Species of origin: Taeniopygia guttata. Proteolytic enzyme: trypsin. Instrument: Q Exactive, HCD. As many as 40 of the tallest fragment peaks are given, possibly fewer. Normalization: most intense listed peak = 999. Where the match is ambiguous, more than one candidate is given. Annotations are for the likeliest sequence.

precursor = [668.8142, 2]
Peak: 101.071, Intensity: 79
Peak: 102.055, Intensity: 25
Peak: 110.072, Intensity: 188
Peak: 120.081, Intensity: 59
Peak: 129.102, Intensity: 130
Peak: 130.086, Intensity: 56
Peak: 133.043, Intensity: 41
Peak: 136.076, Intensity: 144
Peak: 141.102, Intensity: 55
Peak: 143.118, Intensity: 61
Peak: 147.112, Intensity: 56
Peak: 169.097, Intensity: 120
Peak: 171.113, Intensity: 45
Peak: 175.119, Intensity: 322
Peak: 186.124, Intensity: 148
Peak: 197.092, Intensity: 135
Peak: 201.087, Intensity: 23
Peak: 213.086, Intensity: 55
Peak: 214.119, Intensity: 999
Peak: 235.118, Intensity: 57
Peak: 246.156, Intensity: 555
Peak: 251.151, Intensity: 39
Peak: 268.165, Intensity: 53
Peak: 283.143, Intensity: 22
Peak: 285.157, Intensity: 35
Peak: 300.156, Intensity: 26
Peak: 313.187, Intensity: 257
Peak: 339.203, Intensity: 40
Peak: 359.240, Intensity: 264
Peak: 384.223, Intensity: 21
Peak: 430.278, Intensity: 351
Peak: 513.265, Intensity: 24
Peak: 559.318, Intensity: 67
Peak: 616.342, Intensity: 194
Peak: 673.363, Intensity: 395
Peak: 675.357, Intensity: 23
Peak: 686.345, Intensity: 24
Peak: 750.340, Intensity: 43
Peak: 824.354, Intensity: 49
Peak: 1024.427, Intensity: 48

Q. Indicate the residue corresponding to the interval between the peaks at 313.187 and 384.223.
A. Observed 71.036, residue mass 71.037, matched to alanine (A).

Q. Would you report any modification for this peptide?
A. Yes, the following: trioxidation on C6.

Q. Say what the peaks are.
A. 175.12 y(1) | 246.16 y(2) | 359.24 y(3) | 430.28 y(4) | 559.32 y(5) | 616.34 y(6) | 673.36 y(7) | 824.35 y(8) | 1024.43 y(10) | 214.12 b(2) | 313.19 b(3) | 384.22 b(4) | 513.27 b(5) | 197.09 b(2)-NH3 | 186.12 a(2) | 143.12 int. VA-CO | 171.11 int. VA | 201.09 int. AE | 285.16 int. NVA | 300.16 int. VAE | 102.06 E immonium

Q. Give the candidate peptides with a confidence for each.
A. VNVAEC[Trioxidation]GGEALAR 0.90